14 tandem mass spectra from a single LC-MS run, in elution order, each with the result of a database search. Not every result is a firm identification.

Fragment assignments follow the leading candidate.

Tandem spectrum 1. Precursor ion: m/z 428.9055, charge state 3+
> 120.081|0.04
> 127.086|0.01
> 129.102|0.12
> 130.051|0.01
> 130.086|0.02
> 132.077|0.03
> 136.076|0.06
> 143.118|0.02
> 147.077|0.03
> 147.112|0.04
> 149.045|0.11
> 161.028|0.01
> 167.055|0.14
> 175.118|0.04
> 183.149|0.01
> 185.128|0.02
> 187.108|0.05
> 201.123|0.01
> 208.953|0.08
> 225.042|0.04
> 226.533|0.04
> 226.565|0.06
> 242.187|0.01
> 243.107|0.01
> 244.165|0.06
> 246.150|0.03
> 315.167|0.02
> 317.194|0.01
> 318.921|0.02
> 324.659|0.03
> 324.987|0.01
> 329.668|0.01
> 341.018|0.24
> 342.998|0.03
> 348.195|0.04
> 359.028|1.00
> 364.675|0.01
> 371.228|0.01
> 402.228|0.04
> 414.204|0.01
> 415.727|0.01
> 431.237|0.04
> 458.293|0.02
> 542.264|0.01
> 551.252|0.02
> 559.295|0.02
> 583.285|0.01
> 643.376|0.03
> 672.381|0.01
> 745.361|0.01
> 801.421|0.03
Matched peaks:
* 175.12 = y1 +R
* 317.19 = y3 +AA
* 431.24 = y4 +N
* 559.30 = y5 +Q
* 672.38 = y6 +I
* 801.42 = y7 +E
* 243.11 = b2 +NQ
* 414.20 = y4-NH3
* 542.26 = y5-NH3
ID: NQLKEIQNAAR, probability 90%
Bond coverage: 7 of 10
Order taken from the database: N1-Q2, L3-K4

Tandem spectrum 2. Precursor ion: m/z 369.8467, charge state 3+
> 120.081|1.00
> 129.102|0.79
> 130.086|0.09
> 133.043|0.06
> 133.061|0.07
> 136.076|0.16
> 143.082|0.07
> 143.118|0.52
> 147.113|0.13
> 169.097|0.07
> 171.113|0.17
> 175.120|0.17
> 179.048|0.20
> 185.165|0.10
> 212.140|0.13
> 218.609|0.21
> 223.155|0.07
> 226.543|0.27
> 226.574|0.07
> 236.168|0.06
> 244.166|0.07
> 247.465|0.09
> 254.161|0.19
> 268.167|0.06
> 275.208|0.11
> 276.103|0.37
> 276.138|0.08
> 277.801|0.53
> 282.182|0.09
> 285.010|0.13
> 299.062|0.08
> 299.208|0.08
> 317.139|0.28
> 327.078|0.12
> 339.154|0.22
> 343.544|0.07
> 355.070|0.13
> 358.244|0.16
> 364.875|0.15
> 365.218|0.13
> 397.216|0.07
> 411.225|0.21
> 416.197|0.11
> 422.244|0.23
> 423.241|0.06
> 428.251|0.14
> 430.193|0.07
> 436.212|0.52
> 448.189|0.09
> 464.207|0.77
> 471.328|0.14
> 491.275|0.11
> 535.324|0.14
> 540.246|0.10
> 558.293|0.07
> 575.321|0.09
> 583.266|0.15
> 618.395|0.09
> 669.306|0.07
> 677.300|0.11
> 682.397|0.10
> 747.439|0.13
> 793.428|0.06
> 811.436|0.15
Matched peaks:
* 175.12 = y1 +R
* 540.25 = y4 +DYS
* 677.30 = y5 +H
* 339.15 = y5 2+
* 448.19 = y7 2+ +SM
* 282.18 = b3-H2O
* 185.17 = a2
* 136.08 = immonium Y
ID: VISMHDYSR, probability 60%

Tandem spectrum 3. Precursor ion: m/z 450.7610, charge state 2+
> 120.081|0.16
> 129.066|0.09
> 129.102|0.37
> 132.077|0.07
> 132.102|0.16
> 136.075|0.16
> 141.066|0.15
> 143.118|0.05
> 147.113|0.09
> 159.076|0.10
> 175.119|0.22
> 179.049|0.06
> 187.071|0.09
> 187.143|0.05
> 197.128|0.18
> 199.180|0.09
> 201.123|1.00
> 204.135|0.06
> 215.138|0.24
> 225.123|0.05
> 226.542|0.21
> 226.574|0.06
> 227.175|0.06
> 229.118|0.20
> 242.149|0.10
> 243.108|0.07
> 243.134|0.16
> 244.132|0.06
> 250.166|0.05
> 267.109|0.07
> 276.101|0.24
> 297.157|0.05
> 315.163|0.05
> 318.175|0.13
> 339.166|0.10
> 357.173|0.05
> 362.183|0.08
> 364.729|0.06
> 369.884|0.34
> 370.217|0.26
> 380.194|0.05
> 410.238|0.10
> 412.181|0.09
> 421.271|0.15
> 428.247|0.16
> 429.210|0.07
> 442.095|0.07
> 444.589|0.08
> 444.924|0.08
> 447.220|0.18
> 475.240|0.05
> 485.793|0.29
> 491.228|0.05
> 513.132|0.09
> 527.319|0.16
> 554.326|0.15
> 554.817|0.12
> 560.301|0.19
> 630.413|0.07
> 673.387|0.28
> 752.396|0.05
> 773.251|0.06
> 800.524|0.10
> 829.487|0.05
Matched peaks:
* 132.10 = y1 +L
* 829.49 = y7
* 187.07 = b2 +AD
* 315.16 = b3 +K
* 428.25 = b4 +L
* 527.32 = b5 +V
* 242.15 = y2-H2O
* 243.13 = y2-NH3
* 357.17 = y3-NH3
* 297.16 = b3-H2O
* 410.24 = b4-H2O
* 752.40 = b7-NH3
* 159.08 = a2
ID: ADKLVNQL, probability 85%
Bond coverage: 6 of 7
Order taken from the database: N6-Q7

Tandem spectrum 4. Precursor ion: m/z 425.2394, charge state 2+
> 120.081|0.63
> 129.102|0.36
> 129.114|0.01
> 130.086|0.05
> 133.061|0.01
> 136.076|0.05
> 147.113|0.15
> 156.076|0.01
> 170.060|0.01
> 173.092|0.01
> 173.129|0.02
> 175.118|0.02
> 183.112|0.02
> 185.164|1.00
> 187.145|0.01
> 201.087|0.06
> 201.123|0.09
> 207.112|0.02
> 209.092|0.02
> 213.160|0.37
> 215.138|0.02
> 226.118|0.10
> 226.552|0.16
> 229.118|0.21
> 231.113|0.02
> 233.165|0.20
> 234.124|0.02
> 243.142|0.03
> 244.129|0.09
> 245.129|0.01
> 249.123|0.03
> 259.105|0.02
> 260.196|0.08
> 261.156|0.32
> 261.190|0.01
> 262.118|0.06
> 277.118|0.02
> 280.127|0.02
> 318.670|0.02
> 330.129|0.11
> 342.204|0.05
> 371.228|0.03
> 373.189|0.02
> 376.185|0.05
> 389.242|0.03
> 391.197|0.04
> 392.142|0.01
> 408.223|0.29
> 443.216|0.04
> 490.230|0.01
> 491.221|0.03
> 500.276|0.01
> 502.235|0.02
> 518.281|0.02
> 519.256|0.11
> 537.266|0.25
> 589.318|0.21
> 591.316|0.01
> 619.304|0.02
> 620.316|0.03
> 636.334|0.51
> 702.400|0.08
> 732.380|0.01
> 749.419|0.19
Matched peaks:
* 147.11 = y1 +K
* 260.20 = y2 +I
* 389.24 = y3 +E
* 518.28 = y4 +E
* 589.32 = y5 +A
* 702.40 = y6 +L
* 261.16 = b2 +FL
* 129.10 = y1-H2O
* 130.09 = y1-NH3
* 371.23 = y3-H2O
* 500.28 = y4-H2O
* 233.17 = a2
* 330.13 = AEE internal
* 443.22 = LAEE internal
* 120.08 = immonium F
ID: FLAEEIK, probability 99%
Bond coverage: 6 of 6
Order taken from the database: none

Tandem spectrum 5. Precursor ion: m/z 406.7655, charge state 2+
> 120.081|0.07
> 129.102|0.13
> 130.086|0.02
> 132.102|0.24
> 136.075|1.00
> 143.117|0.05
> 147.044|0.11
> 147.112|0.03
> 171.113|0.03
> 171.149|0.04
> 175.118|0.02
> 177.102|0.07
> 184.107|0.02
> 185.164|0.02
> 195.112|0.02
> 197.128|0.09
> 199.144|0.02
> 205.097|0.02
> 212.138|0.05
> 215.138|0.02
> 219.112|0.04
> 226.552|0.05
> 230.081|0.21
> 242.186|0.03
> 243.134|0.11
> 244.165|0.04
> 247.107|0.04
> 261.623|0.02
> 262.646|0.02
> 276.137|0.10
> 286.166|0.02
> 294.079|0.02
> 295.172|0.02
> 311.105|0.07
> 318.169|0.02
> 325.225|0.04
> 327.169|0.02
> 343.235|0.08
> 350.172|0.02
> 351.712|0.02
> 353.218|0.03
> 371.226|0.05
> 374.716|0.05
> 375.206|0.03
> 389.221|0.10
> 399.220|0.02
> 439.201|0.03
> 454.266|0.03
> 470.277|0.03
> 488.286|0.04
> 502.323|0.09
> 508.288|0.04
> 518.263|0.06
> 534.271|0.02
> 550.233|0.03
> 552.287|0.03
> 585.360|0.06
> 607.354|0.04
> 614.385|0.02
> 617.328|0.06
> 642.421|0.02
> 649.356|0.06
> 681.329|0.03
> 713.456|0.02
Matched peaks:
* 147.11 = y1 +K
* 343.24 = y3 +PV
* 642.42 = y6 +LSV
* 713.46 = y7 +A
* 171.11 = b2 +VA
* 371.23 = b4 +LS
* 129.10 = y1-H2O
* 130.09 = y1-NH3
* 325.23 = y3-H2O
* 353.22 = b4-H2O
* 143.12 = a2
ID: VALSVPVK, probability 75%

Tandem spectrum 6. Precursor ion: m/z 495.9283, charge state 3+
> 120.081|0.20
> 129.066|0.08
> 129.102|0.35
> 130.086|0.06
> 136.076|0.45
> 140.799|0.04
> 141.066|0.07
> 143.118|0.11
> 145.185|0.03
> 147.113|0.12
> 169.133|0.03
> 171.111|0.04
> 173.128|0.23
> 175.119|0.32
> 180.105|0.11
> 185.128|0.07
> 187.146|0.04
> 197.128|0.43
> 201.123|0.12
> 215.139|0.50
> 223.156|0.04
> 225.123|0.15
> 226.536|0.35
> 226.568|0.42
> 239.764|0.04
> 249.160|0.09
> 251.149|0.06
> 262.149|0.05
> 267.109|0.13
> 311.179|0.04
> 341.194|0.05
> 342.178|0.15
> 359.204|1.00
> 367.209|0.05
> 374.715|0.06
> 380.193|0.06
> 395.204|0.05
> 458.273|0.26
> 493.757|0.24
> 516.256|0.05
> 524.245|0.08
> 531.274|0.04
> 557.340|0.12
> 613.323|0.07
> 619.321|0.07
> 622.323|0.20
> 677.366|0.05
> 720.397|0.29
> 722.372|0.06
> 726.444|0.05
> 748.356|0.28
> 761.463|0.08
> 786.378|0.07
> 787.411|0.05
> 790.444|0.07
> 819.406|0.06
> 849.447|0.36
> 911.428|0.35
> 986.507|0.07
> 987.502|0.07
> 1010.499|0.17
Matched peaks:
* 175.12 = y1 +R
* 262.15 = y2 +S
* 359.20 = y3 +P
* 180.11 = y3 2+
* 458.27 = y4 +V
* 557.34 = y5 +V
* 720.40 = y6 +Y
* 849.45 = y7 +E
* 986.51 = y8 +H
* 493.76 = y8 2+
* 622.32 = y11 2+ +GSI
* 341.19 = y3-H2O
* 342.18 = y3-NH3
* 613.32 = y11-H2O 2+
* 225.12 = b2-H2O
* 619.32 = b6-H2O
* 748.36 = b7-H2O
* 911.43 = b8-H2O
* 1010.50 = b9-H2O
* 215.14 = a2
* 143.12 = LG-CO internal
* 169.13 = VP-CO internal
* 171.11 = LG internal
* 173.13 = SI-CO internal
* 197.13 = VP internal
* 201.12 = SI internal
* 223.16 = IH-CO internal
* 251.15 = IH internal
* 267.11 = HE internal
* 380.19 = IHE internal
* 395.20 = GSIH internal
* 136.08 = immonium Y
* 987.50 = y8 isotope
ID: ELGSIHEYVVPSR, probability 99%
Bond coverage: 9 of 12
Order taken from the database: E1-L2, G3-I5

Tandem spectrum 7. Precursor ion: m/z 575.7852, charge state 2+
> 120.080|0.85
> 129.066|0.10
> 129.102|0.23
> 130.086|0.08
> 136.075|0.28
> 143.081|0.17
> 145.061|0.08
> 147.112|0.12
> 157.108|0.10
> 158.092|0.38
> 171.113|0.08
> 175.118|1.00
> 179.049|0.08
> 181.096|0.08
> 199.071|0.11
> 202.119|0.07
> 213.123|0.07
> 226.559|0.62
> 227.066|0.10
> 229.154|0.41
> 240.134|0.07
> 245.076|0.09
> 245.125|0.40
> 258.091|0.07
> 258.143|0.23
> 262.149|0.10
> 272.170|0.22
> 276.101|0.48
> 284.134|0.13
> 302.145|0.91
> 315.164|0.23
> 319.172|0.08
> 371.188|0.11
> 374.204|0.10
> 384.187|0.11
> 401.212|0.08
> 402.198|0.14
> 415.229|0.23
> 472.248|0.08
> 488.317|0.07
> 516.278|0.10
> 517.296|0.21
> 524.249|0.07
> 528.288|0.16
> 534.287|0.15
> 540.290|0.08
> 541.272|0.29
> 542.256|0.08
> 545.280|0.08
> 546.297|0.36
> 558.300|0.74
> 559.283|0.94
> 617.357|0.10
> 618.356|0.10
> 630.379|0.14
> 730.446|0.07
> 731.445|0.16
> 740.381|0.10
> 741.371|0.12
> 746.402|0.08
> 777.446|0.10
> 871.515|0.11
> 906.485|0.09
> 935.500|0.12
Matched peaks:
* 147.11 = y1 +K
* 517.30 = y4 +EQI
* 630.38 = y5 +I
* 777.45 = y6 +F
* 906.49 = y7 +E
* 245.08 = b2 +ED
* 129.10 = y1-H2O
* 130.09 = y1-NH3
* 227.07 = b2-H2O
* 120.08 = immonium F
ID: EDEFIEQIK, probability 85%
Bond coverage: 5 of 8
Order taken from the database: E1-D2, E6-I8

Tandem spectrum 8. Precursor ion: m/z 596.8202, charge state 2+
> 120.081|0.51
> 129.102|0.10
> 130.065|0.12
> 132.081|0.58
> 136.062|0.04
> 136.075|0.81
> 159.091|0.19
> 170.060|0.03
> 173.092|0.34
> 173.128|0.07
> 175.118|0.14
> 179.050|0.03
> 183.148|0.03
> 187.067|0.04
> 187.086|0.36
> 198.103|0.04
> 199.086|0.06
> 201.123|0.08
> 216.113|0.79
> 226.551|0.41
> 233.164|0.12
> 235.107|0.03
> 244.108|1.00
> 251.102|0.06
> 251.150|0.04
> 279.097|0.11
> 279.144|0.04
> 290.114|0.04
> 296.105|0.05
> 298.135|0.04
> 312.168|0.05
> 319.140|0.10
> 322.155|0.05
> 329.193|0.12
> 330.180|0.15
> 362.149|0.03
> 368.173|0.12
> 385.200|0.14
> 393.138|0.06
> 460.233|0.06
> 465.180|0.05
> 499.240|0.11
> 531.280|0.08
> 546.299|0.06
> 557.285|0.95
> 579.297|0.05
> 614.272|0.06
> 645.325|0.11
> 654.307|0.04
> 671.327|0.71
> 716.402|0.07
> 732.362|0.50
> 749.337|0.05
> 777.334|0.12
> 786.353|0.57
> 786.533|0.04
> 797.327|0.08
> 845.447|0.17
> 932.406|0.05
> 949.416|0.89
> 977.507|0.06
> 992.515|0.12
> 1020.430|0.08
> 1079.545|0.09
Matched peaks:
* 175.12 = y1 +R
* 645.33 = y6
* 732.36 = y7 +S
* 845.45 = y8 +I
* 992.52 = y9 +F
* 1079.55 = y10 +S
* 201.12 = b2 +LS
* 330.18 = b3-H2O
* 173.13 = a2
* 120.08 = immonium F
ID: LSFISNGGIER, probability 98%
Bond coverage: 6 of 10
Order taken from the database: N6-E10

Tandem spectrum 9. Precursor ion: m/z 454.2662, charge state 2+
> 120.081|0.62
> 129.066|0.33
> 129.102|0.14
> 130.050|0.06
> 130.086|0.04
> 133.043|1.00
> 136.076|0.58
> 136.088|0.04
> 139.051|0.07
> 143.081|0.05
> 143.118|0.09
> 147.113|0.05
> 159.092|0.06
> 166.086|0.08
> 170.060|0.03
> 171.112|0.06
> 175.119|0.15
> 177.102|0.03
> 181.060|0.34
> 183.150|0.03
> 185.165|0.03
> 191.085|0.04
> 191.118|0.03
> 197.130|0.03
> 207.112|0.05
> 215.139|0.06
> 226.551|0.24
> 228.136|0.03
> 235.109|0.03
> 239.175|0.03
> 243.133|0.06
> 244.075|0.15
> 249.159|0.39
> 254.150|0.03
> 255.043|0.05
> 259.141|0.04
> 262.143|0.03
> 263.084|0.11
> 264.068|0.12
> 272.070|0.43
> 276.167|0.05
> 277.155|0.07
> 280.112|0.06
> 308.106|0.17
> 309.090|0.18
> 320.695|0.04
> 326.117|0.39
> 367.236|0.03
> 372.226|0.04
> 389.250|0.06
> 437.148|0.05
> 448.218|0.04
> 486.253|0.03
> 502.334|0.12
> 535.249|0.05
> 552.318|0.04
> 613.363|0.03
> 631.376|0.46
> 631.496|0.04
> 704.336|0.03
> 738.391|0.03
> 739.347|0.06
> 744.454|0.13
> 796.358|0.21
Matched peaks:
* 175.12 = y1 +R
* 276.17 = y2 +T
* 389.25 = y3 +I
* 502.33 = y4 +I
* 631.38 = y5 +E
* 744.45 = y6 +I
* 277.16 = b2 +YI
* 372.23 = y3-NH3
* 613.36 = y5-H2O
* 259.14 = b2-H2O
* 249.16 = a2
* 136.08 = immonium Y
ID: YIEIITR, probability 99%
Bond coverage: 6 of 6
Order taken from the database: none

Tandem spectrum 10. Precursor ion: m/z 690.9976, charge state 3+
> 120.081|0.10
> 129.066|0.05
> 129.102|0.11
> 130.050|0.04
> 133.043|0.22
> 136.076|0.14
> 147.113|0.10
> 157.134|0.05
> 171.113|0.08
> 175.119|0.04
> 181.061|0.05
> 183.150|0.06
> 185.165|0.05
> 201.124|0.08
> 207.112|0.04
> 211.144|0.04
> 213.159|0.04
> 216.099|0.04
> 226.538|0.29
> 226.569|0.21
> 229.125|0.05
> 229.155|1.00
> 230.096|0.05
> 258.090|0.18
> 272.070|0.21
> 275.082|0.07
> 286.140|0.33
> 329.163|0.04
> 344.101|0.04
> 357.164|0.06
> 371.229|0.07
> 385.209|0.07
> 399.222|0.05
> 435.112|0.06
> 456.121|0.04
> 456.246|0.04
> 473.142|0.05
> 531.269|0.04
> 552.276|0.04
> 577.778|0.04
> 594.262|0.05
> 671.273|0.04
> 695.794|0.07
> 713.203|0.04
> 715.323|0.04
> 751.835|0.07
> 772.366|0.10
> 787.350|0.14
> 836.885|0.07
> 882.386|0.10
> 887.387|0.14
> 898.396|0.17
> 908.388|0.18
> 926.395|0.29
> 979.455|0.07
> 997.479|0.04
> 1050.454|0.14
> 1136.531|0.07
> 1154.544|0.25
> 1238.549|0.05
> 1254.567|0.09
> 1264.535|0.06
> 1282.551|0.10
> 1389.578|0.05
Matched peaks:
* 147.11 = y1 +K
* 552.28 = y6
* 772.37 = y8 +GY
* 887.39 = y9 +N(+0.98)
* 1050.45 = y10 +Y
* 594.26 = y11 2+ +H
* 1389.58 = y13 +SD
* 751.84 = y14 2+ +I
* 787.35 = y15 2+ +A
* 836.89 = y16 2+ +V
* 979.46 = y19 2+ +GDL
* 171.11 = b2 +IG
* 286.14 = b3 +D
* 399.22 = b4 +L
* 129.10 = y1-H2O
* 371.23 = a4
* 385.21 = GDLV internal
* 136.08 = immonium Y
ID: IGDLVAISDHYN(+0.98)GYGAGGYK, probability 99%
Bond coverage: 13 of 19
Order taken from the database: S8-D9, G13-Y14, G15-Y19

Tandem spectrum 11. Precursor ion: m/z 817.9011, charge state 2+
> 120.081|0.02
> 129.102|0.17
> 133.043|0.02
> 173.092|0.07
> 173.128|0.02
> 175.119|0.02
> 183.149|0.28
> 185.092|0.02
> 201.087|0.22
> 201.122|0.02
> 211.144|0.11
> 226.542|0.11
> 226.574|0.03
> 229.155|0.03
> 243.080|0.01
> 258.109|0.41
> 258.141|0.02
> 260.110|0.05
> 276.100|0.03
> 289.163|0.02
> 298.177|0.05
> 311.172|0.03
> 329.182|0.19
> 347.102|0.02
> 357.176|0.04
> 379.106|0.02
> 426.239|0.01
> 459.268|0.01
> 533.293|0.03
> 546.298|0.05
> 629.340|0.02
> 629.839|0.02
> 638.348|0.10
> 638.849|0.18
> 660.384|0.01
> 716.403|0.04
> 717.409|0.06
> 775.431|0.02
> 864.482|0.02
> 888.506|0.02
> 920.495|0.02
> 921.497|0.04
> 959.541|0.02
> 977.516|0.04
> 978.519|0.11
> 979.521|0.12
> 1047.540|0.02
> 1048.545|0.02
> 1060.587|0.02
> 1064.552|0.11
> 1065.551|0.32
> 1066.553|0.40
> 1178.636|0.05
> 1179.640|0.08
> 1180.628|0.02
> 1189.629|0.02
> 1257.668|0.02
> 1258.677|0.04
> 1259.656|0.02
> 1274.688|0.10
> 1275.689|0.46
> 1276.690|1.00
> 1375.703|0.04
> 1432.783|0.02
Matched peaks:
* 533.29 = y5
* 775.43 = y7 +LE
* 888.51 = y8 +L
* 959.54 = y9 +A
* 1060.59 = y10 +T
* 1189.63 = y11 +E
* 1375.70 = y13 +GE
* 260.11 = b2 +VC(+57.02)
* 129.10 = y1-H2O
* 133.04 = immonium C(cam)
ID: VC(+57.02)GEETALLESIEGK, probability 85%
Bond coverage: 7 of 14
Order taken from the database: V1-C2, G3-E4, L9-E10, S11-K15

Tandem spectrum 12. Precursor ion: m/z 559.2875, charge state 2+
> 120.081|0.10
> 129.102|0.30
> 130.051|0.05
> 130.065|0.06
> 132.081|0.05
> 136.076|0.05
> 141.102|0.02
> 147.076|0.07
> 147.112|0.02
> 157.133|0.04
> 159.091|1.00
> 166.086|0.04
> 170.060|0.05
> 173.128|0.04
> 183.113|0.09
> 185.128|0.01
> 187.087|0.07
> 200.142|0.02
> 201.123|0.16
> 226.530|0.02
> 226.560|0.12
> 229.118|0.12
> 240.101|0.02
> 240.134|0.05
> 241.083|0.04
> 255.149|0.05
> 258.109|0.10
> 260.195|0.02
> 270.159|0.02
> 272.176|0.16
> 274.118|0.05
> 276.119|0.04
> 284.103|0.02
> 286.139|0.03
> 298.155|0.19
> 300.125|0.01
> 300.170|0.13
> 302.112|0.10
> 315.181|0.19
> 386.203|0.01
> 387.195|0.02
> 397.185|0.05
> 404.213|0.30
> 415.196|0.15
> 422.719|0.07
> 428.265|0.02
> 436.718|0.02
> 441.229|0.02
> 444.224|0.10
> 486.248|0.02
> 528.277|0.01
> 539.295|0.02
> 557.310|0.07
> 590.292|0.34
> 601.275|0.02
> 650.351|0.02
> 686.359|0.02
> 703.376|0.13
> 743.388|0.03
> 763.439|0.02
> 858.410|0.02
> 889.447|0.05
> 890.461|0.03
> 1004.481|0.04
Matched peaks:
* 147.08 = y1 +Q
* 276.12 = y2 +E
* 404.21 = y3 +K
* 590.29 = y4 +W
* 703.38 = y5 +L
* 889.45 = y6 +W
* 1004.48 = y7 +D
* 229.12 = b2 +LD
* 415.20 = b3 +W
* 528.28 = b4 +L
* 486.25 = b7 2+ +WKE
* 130.05 = y1-NH3
* 258.11 = y2-H2O
* 386.20 = y3-H2O
* 436.72 = y6-NH3 2+
* 397.19 = b3-H2O
* 201.12 = a2
* 272.18 = WL-CO internal
* 274.12 = DW-CO internal
* 300.17 = WL internal
* 302.11 = DW internal
* 315.18 = WK internal
* 428.27 = LWK internal
* 444.22 = WKE internal
* 557.31 = LWKE internal
* 601.28 = DWLW internal
* 159.09 = immonium W
ID: LDWLWKEQ, probability 99%
Bond coverage: 7 of 7
Order taken from the database: none

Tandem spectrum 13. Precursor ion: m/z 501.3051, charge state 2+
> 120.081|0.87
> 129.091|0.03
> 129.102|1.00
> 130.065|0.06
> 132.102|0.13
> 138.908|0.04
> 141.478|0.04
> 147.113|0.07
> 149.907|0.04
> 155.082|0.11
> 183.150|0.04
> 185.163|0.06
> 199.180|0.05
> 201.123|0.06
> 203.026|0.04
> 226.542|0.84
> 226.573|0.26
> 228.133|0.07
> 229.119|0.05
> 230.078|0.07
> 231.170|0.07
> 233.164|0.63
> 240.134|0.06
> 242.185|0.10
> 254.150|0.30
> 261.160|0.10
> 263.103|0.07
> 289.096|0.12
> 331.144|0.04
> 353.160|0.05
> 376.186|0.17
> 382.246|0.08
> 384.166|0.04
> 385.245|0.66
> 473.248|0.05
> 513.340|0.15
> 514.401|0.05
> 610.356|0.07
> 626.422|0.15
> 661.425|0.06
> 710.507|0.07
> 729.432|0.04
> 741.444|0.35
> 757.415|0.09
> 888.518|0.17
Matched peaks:
* 132.10 = y1 +L
* 231.17 = y2 +V
* 385.25 = y4 +PG
* 513.34 = y5 +K
* 626.42 = y6 +L
* 741.44 = y7 +D
* 888.52 = y8 +F
* 261.16 = b2 +IF
* 376.19 = b3 +D
* 233.16 = a2
* 155.08 = PG internal
* 201.12 = DL-CO internal
* 229.12 = DL internal
* 242.19 = LK internal
* 254.15 = PGV internal
* 263.10 = FD internal
* 382.25 = KPGV internal
* 120.08 = immonium F
ID: IFDLKPGVL, probability 99%
Bond coverage: 7 of 8
Order taken from the database: P6-G7

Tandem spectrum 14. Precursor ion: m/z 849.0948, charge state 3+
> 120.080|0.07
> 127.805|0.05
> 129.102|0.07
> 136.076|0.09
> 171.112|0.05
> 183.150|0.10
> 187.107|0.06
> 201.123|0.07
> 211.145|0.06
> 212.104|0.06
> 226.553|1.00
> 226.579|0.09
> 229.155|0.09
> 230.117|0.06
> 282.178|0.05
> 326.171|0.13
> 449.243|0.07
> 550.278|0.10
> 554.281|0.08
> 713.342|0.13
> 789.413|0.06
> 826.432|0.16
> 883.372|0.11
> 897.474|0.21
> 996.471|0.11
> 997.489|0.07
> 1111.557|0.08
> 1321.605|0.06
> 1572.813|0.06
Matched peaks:
* 449.24 = y4
* 550.28 = y5 +T
* 713.34 = y6 +Y
* 826.43 = y7 +L
* 897.47 = y8 +A
* 1111.56 = y10 +DV
* 230.12 = b3 +ASA
* 883.37 = b9
* 996.47 = b10 +I
* 1321.61 = b13 +PID
* 129.10 = y1-H2O
* 212.10 = b3-H2O
* 326.17 = PID internal
* 554.28 = PIDID internal
* 136.08 = immonium Y
ID: ASAAQTTTEIPIDIDVALYTNSTK, carrying a sodium ion in place of a proton (+21.982 Da) at an undetermined site, probability 40%

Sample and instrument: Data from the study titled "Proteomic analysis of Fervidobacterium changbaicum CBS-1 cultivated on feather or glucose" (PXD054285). The sample under study is from Fervidobacterium changbaicum. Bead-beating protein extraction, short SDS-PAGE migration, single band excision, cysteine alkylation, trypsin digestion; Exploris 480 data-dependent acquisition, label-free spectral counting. The sample: strain: CBS-1; genome: CP026721. Peptides were produced with trypsin as the protease. The instrument used was Orbitrap Exploris 480.